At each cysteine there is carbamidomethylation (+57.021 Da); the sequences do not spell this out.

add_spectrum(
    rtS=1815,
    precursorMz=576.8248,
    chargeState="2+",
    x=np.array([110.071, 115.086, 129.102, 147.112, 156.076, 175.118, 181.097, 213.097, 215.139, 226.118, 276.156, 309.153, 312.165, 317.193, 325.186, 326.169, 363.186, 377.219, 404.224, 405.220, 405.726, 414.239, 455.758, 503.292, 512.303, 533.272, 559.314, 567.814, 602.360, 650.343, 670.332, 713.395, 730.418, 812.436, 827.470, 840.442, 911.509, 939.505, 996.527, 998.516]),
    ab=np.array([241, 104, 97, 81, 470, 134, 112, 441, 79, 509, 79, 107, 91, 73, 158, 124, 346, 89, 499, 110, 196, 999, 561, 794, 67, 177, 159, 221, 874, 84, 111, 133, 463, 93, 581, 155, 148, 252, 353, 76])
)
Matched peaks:
| m/z | ion |
|---|---|
| 414.239 | y8++ |
| 602.360 | y6+ |
| 503.292 | y5+ |
| 827.470 | y8+ |
| 455.758 | y9-H2O++ |
| 226.118 | internal-PQ |
| 404.224 | y4+ |
| 730.418 | y7+ |
| 567.814 | prec-H2O++ |
| 405.726 | y8-NH3++ |
| 533.272 | b5-H2O+ |
| 325.186 | internal-PQV |
| 175.118 | y1+ |
| 713.395 | y7-NH3+ |
| 326.169 | b3+ |
| 650.343 | b6+ |
| 215.139 | internal-LT |
| 317.193 | y3+ |
| 512.303 | y10-H2O++ |
Candidates:
1. (pyro)-ELTPQVVSAAR - 35%

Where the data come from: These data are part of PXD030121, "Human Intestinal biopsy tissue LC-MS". Sample organism: Homo sapiens. Experimental condition: material: colon biopsy tissue; clinical group: severe ulcerative colitis; treatment: none (no infliximab history). Protein cleavage by trypsin. Instrument: Orbitrap Exploris 480, HCD.